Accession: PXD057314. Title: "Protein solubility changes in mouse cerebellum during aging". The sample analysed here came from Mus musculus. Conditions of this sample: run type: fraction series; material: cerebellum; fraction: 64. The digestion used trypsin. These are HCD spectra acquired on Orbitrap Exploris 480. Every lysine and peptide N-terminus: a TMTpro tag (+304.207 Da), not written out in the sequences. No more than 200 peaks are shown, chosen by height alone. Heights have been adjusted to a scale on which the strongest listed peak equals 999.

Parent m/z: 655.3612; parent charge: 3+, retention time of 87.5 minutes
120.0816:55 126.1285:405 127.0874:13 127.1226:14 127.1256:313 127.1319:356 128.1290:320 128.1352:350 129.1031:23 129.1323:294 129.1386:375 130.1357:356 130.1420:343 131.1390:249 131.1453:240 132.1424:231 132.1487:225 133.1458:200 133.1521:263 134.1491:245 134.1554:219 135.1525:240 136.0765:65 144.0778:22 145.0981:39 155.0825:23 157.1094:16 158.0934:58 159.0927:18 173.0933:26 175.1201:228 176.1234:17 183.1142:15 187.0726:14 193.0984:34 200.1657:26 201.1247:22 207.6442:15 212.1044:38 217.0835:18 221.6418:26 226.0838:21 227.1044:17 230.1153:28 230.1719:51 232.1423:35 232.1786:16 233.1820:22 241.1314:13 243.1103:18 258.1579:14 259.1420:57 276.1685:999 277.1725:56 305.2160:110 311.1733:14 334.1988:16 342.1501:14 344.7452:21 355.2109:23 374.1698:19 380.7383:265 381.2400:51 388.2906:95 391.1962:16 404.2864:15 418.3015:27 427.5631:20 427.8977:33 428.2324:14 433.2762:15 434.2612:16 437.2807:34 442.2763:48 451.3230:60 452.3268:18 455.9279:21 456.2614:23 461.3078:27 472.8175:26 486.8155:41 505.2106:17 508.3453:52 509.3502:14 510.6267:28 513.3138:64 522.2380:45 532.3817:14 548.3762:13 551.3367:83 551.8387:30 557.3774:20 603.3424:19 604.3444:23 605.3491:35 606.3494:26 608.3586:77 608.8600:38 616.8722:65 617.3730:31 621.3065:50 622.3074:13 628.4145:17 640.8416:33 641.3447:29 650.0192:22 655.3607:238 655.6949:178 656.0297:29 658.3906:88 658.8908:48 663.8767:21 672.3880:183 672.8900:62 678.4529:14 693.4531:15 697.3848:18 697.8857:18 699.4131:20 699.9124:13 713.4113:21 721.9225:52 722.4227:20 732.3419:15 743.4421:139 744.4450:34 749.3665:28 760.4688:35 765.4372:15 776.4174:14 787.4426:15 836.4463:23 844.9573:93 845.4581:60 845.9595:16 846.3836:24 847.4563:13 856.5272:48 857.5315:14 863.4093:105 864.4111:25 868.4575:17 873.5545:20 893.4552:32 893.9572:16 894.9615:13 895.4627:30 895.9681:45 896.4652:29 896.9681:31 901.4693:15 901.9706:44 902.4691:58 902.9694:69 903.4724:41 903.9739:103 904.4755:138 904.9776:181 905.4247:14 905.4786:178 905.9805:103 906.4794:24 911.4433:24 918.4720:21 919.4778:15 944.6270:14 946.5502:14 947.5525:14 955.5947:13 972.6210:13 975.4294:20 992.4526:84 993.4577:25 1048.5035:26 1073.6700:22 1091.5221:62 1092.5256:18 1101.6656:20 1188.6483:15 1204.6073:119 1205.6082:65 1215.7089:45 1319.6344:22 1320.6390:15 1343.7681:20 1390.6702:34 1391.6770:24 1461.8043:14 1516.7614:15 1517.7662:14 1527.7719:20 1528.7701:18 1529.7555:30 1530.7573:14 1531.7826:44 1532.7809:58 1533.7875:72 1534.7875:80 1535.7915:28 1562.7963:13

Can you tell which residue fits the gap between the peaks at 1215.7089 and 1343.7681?
The separation is 128.0592, consistent with glutamine (Q) at residue mass 128.0586.

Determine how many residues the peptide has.
14 residues.

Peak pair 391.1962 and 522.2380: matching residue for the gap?
The peaks are 131.0418 apart, matching methionine (M) with residue mass 131.0405.

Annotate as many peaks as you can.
{"126.1285": "tag reporter", "127.1226": "tag reporter", "127.1256": "tag reporter", "127.1319": "tag reporter", "128.1290": "tag reporter", "128.1352": "tag reporter", "129.1323": "tag reporter", "129.1386": "tag reporter", "130.1357": "tag reporter", "130.1420": "tag reporter", "131.1390": "tag reporter", "131.1453": "tag reporter", "132.1424": "tag reporter", "132.1487": "tag reporter", "133.1458": "tag reporter", "133.1521": "tag reporter", "134.1491": "tag reporter", "134.1554": "tag reporter", "135.1525": "tag reporter", "157.1094": "y1-18", "158.0934": "y1-17", "175.1201": "y1", "176.1234": "y1 isotope", "187.0726": "AD internal", "217.0835": "DT internal", "243.1103": "NQ internal", "258.1579": "y2-18", "259.1420": "y2-17", "276.1685": "y2", "277.1725": "y2 isotope", "305.2160": "whole tag", "374.1698": "y3-17", "380.7383": "b4^2+", "381.2400": "b4^2+ isotope", "391.1962": "y3", "418.3015": "b1", "437.2807": "b5^2+", "456.2614": "RADI internal", "486.8155": "b6^2+", "505.2106": "y4-17", "522.2380": "y4", "551.3367": "b7^2+", "551.8387": "b7^2+ isotope", "557.3774": "b2-17", "608.3586": "b8^2+", "608.8600": "b8^2+ isotope", "621.3065": "y5", "622.3074": "y5 isotope", "628.4145": "b3-17", "655.3607": "p^3+", "655.6949": "p^3+ isotope", "656.0297": "p^3+ 2nd isotope", "663.8767": "b9-17^2+", "672.3880": "b9^2+", "672.8900": "b9^2+ isotope", "713.4113": "b10-17^2+", "721.9225": "b10^2+", "722.4227": "b10^2+ isotope", "732.3419": "y6-17", "743.4421": "b4-17", "744.4450": "b4-17 isotope", "749.3665": "y6", "760.4688": "b4", "787.4426": "b11^2+", "836.4463": "b12-17^2+", "844.9573": "b12^2+", "845.4581": "b12^2+ isotope", "845.9595": "b12^2+ 2nd isotope", "846.3836": "y7-17", "856.5272": "b5-17", "857.5315": "b5-17 isotope", "863.4093": "y7", "864.4111": "y7 isotope", "873.5545": "b5", "944.6270": "a6", "955.5947": "b6-17", "972.6210": "b6", "975.4294": "y8-17", "992.4526": "y8", "993.4577": "y8 isotope", "1073.6700": "a7", "1091.5221": "y9", "1092.5256": "y9 isotope", "1101.6656": "b7", "1204.6073": "y10", "1205.6082": "y10 isotope", "1215.7089": "b8", "1319.6344": "y11", "1320.6390": "y11 isotope", "1343.7681": "b9", "1390.6702": "y12", "1391.6770": "y12 isotope", "1529.7555": "y13-17", "1530.7573": "y13-17 isotope"}

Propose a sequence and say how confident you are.
IRADIVENQVMDTR
Est. probability: 99%
Other contenders: none

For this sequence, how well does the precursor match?
+6.9 ppm, based on a calculated m/z of 655.3567.

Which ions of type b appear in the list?
b1, b4, b5, b6, b7, b8, b9, b10, b11 and b12.

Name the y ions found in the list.
y1, y2, y3, y4, y5, y6, y7, y8, y9, y10, y11 and y12.